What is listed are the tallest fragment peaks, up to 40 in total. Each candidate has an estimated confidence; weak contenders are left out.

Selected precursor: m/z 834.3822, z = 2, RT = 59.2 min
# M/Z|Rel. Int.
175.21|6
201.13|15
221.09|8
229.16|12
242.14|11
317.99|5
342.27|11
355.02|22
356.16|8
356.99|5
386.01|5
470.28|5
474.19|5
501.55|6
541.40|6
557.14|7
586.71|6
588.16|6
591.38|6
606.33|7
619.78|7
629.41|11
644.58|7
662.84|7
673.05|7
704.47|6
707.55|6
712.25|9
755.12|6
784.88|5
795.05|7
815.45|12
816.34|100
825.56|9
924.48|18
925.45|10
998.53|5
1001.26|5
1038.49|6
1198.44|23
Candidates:
  DILQC[Carbamidomethyl]NPDTEAYTK (90%)
Modified residues: carbamidomethylation on C5
Calculated mass: 1666.7509 Da
Matched intensity: 28%
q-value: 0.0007
Protein match: Kinase D-interacting substrate of 220 kDa (kidins220a, A0A8M3AUG3)
Species: Danio rerio
Assignments: [(712.25, "y6"), (924.48, "y8"), (1038.49, "y9"), (1198.44, "y10"), (229.16, "b2"), (342.27, "b3"), (470.28, "b4"), (201.13, "a2"), (825.56, "precursor-18(2+)"), (925.45, "y8+i")]

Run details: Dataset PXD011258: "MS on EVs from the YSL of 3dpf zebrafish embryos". The sample was prepared from Danio rerio. Sample conditions: material: extracellular vesicles. The enzyme used for digestion was trypsin. Spectra from LTQ Orbitrap, fragmentation method HCD. Fragment tolerance: 0.5 m/z.